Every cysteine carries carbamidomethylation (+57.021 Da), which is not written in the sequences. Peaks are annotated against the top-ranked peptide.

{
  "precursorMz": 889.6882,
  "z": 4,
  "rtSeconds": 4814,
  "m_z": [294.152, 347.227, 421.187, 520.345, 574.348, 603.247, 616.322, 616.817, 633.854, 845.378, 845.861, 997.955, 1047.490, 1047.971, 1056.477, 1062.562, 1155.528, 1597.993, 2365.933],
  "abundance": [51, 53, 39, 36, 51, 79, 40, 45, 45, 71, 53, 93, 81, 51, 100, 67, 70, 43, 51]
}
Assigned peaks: 294.152: b3 | 347.227: y3 | 574.348: y6 | 1056.477: b20²⁺ | 1062.562: y11
Assignment: GVHPLSCHGWVLGEHGDSSVPVWSGMNVAGVSLK
Confidence: about even, 60%
Measured neutral mass: 3554.724 Da

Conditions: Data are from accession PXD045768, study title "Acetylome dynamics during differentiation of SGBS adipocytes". Sample from Homo sapiens. Conditions of this sample: strain: SGBS; material: differentiating adipocytes (cells); treatment: adipogenic differentiation; extract: acetyl-lysine immunoaffinity enriched peptides. Protein digestion was performed with trypsin. The spectra were recorded on Q Exactive HF.